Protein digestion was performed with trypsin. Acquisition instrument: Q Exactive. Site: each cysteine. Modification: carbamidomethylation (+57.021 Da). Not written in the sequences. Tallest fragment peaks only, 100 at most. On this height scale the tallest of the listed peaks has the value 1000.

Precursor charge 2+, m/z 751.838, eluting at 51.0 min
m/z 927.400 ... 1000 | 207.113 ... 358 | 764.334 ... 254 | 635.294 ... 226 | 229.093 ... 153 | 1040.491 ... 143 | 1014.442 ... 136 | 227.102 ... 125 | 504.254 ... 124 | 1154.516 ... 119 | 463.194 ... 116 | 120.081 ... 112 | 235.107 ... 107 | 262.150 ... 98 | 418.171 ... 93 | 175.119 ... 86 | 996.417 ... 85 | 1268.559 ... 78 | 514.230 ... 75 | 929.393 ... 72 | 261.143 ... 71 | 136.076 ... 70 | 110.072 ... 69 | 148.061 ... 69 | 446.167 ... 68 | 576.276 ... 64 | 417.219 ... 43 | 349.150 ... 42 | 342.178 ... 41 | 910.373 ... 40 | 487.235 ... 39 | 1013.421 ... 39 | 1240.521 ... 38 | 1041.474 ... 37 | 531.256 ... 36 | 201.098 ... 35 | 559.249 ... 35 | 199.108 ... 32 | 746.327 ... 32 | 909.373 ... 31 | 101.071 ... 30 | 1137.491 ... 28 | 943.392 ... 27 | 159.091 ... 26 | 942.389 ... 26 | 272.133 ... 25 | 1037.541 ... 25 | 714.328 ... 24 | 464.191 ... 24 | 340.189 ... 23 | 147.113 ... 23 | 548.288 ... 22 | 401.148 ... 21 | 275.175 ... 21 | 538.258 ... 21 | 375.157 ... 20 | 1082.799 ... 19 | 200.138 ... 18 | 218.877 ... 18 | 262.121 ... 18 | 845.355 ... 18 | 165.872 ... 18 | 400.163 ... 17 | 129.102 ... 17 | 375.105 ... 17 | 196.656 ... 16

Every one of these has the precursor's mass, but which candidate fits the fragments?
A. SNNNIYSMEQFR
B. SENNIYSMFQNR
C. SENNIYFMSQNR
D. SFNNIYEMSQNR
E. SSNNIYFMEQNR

Answer: D

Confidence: near certain
Fragment assignments: immonium Q = 101.071; immonium F = 120.081; immonium Y = 136.076; y(1) = 175.119; internal NN-CO = 201.098; a(2) = 207.113; internal NN = 229.093; b(2) = 235.107; y(2)-NH3 = 272.133; internal NNI = 342.178; b(3) = 349.150; y(3) = 417.219; b(4)-NH3 = 446.167; b(4) = 463.194; y(4) = 504.254; b(5)-NH3 = 559.249; b(5) = 576.276; y(5) = 635.294; y(6)-H2O = 746.327; y(6) = 764.334; y(7)-H2O = 909.373; y(7)-NH3 = 910.373; y(7) = 927.400; y(8) = 1040.491; y(9)-NH3 = 1137.491; y(9) = 1154.516; y(10) = 1268.559